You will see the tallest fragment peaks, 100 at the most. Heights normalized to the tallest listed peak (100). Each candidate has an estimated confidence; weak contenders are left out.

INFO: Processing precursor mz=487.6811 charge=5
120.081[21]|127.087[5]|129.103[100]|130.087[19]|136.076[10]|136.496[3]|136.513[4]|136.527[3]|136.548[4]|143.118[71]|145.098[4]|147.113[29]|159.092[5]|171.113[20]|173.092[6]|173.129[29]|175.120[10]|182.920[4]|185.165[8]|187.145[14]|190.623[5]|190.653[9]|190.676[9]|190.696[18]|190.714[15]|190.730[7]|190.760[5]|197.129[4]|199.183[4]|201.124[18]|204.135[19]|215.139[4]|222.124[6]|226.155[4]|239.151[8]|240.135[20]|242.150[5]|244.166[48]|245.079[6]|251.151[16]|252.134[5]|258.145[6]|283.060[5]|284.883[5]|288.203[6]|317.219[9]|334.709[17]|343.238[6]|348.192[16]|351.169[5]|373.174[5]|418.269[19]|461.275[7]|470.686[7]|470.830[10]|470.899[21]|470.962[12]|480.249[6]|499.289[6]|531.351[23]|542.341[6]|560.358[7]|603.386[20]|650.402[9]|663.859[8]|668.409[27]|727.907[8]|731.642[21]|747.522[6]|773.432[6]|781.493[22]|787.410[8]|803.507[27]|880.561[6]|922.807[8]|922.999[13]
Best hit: IQKEPTAVLKDEAMVLHLTLGK
Assignment confidence: firm, 99%
Error: +1.1 ppm
Explained intensity: 35%
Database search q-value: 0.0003
Organism: Homo sapiens
Fragment matches: 129.10 (y1-18), 130.09 (y1-17), 147.11 (y1), 201.12 (y4-17^2+), 204.14 (y2), 242.15 (b2), 317.22 (y3), 334.71 (y6^2+), 373.17 (int KDE), 418.27 (y4), 499.29 (b4), 531.35 (y5), 650.40 (y6-18), 663.86 (y12^2+), 668.41 (y6), 727.91 (y13^2+), 781.49 (y7), 880.56 (y8)

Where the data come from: The origin of the sample is Homo sapiens. Sample details: strain: HEK293T; material: cells; genotype: SFB tag knock-in at endogenous RIF1 N-terminus; treatment: bait: SFB-RIF1; extract: chromatin fraction, tandem affinity purification. The protein sample was treated with trypsin for digestion. Mass spectrometer: Q Exactive HF. Fragmentation method: HCD.